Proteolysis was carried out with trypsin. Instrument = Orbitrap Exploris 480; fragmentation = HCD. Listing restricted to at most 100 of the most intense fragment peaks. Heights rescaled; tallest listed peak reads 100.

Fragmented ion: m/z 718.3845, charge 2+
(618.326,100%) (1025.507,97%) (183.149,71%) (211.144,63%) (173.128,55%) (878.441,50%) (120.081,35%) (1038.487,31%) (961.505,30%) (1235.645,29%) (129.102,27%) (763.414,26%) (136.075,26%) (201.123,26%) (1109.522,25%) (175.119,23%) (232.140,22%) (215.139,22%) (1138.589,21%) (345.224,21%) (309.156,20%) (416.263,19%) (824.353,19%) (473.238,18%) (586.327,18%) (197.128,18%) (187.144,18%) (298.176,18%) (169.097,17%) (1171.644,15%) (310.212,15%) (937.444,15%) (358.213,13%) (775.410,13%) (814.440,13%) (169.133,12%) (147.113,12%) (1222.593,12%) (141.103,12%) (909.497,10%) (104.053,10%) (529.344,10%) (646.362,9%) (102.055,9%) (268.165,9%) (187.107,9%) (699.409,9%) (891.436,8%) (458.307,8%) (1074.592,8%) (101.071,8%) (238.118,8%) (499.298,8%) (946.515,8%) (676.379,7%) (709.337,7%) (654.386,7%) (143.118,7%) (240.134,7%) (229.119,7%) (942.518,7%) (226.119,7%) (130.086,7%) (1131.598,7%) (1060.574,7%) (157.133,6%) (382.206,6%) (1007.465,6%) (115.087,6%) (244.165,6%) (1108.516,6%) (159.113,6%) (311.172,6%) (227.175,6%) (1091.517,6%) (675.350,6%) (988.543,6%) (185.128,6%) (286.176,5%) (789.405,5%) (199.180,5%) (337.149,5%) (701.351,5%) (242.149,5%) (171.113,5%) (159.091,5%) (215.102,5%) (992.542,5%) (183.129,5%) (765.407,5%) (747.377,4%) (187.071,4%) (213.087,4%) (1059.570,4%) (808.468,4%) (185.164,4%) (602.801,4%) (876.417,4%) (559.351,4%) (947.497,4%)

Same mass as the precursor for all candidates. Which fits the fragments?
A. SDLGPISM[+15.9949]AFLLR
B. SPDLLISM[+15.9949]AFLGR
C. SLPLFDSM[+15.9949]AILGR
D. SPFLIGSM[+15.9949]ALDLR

(C)

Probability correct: 99%
Fragment matches:
- M immonium, 104.05
- F immonium, 120.08
- a_2+, 173.13
- y_1+, 175.12
- b_2+, 201.12
- y_2+, 232.14
- b_3+, 298.18
- y_3+, 345.22
- internal PLF, 358.21
- y_7++, 382.21
- y_4+, 458.31
- internal PLFD, 473.24
- y_5+, 529.34
- y_11-CH4SO++, 586.33
- y_11++, 618.33
- y_6+, 676.38
- y_7+, 763.41
- y_8-CH4SO+, 814.44
- y_8+, 878.44
- y_9-CH4SO+, 961.51
- y_9+, 1025.51
- y_10-CH4SO+, 1074.59
- y_10+, 1138.59
- y_11-CH4SO+, 1171.64
- y_11+, 1235.65
Likely co-fragmented peptide: LTLATIDDFGGWK, 2+, precursor 718.87. Ions: y_1+ 147.11, b_2+ 215.14, y_7+ 824.35, y_8+ 937.44, y_9+ 1038.49, y_10+ 1109.52